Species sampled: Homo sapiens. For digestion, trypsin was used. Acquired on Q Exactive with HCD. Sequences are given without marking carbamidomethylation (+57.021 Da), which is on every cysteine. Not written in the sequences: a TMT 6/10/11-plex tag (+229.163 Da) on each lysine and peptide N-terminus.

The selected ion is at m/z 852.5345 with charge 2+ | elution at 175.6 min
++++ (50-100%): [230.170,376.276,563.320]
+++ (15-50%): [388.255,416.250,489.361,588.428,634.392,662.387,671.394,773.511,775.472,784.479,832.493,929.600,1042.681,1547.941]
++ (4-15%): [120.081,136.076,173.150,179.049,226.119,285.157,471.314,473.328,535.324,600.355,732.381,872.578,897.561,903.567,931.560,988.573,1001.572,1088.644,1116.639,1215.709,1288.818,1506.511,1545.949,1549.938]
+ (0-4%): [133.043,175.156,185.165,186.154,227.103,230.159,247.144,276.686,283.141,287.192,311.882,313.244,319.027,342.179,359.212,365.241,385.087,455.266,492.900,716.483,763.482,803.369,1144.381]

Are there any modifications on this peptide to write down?
No modifications to list.

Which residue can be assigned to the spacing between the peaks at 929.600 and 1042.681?
Peak-to-peak difference 113.081; matches leucine or isoleucine (L/I), residue mass 113.084.

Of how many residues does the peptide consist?
Length: 11 residues.

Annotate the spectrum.
120.081 -> imm F; 230.170 -> cleaved tag; 247.144 -> internal FV; 285.157 -> internal VGQ; 342.179 -> internal GVGQ; 376.276 -> y1; 388.255 -> a1; 416.250 -> b1; 489.361 -> y2; 535.324 -> a2; 563.320 -> b2; 588.428 -> y3; 634.392 -> a3; 662.387 -> b3; 716.483 -> y4; 773.511 -> y5; 775.472 -> b4; 832.493 -> b5; 872.578 -> y6; 903.567 -> a6; 929.600 -> y7; 931.560 -> b6; 988.573 -> b7; 1042.681 -> y8; 1088.644 -> a8; 1116.639 -> b8; 1215.709 -> b9; 1288.818 -> y10

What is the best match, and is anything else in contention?
1. WFVLGVGQVIK, almost certain

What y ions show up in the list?
y1, y2, y3, y4, y5, y6, y7, y8 and y10.

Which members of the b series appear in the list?
b1, b2, b3, b4, b5, b6, b7, b8 and b9.

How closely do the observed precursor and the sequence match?
Against the calculated m/z of 852.5343, the error is +0.3 ppm.

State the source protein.
Peptidyl-prolyl cis-trans isomerase FKBP7 (FKBP7, Q9Y680), residues 84 to 94.